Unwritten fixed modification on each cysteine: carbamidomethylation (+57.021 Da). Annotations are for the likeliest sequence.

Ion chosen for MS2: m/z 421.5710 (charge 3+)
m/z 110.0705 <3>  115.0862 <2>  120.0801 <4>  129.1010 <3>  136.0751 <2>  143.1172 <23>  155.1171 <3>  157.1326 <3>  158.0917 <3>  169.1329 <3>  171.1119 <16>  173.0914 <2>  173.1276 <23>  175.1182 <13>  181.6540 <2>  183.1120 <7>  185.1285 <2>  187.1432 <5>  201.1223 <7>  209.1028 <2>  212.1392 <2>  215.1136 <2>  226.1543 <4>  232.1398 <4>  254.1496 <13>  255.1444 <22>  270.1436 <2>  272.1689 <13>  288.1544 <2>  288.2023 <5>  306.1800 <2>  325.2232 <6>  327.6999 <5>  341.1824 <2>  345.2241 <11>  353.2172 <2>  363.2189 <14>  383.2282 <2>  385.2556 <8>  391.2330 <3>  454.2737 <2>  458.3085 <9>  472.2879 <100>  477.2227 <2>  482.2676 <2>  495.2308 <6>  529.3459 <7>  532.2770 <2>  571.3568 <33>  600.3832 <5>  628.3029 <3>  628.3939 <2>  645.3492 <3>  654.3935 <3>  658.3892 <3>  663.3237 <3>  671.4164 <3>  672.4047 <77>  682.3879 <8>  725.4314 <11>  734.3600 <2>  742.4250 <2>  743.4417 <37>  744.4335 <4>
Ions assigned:
- 175.12: y1 +R
- 232.14: y2 +G
- 345.22: y3 +L
- 458.31: y4 +L
- 529.35: y5 +A
- 600.38: y6 +A
- 671.42: y7 +A
- 209.10: b2 +AH
- 495.23: b5 +QTG
- 663.32: b7 +PA
- 734.36: b8 +A
- 158.09: y1-NH3
- 215.11: y2-NH3
- 654.39: y7-NH3
- 327.70: y7-NH3^2
- 477.22: b5-H2O
- 110.07: immonium H
Assignment: AHQTGPAAALLGR
P(correct): 90%
Precursor mass error: +1.6 ppm
Share of listed intensity explained: 14%
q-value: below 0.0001
Observed mass: 1261.691 Da
Residues whose order the peaks leave open: A1-H2, Q3-G5
Probable second peptide in the scan: VATVSLPR/2 at m/z 421.76, with b2 171.11, y3 385.26, y4 472.29, y5 571.36, y6 672.40, y7 743.44

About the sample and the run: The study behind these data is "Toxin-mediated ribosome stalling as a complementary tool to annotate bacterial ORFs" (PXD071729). The biological material was derived from Mycobacterium tuberculosis H37Rv. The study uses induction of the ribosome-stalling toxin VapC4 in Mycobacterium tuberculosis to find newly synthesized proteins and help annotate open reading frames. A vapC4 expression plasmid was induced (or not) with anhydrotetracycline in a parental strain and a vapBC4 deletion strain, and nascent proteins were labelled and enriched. enzyme=trypsin. Acquisition instrument: Orbitrap Eclipse.